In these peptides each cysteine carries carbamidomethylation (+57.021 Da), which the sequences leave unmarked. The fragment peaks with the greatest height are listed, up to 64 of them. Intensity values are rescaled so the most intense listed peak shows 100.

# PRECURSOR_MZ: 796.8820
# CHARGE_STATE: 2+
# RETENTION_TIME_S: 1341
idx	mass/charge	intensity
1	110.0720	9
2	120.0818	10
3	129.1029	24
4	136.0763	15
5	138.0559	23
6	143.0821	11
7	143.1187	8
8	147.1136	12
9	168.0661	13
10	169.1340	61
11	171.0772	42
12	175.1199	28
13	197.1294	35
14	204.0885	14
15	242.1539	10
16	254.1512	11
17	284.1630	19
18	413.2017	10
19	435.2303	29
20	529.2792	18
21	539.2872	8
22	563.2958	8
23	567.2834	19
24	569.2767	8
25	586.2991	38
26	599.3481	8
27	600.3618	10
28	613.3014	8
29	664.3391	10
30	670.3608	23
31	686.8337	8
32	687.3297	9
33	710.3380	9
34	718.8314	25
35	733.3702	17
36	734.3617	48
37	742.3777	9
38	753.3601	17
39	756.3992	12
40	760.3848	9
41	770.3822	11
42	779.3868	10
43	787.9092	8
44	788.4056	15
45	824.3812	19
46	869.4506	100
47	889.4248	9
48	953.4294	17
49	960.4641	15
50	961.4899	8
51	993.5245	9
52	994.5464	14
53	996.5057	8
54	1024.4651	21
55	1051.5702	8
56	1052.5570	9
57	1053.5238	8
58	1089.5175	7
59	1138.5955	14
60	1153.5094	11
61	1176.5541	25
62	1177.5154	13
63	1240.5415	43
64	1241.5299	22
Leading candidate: GVPVSEAECTAM[+15.9949]GLR (almost certain)
Elemental formula: C64H109N19O24S2
Precursor error: +10.1 ppm
Explained intensity: 24%
Backbone bonds with an ion: 10 of 14
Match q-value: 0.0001
Precursor neutral mass: 1591.749 Da
Order taken from the database: G1-V2, A11-L14
Peaks accounted for: 129.1029 (a2); 175.1199 (y1); 254.1512 (b3); 563.2958 (y5); 664.3391 (y6); 686.8337 (y13-CH4SO 2+); 687.3297 (y13-CH4SO 2+ 13C); 718.8314 (y13 2+); 760.3848 (y7-CH4SO); 824.3812 (y7); 889.4248 (y8-CH4SO); 953.4294 (y8); 960.4641 (y9-CH4SO); 1024.4651 (y9); 1153.5094 (y10); 1240.5415 (y11)

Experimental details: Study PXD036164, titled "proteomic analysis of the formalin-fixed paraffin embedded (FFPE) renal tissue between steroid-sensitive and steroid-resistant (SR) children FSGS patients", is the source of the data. Sample origin: Homo sapiens. Sample conditions: material: kidney biopsy, formalin-fixed paraffin-embedded; clinical group: focal segmental glomerulosclerosis (children). Peptides were generated by digestion with trypsin. The spectra come from Q Exactive HF, and fragmentation was by HCD.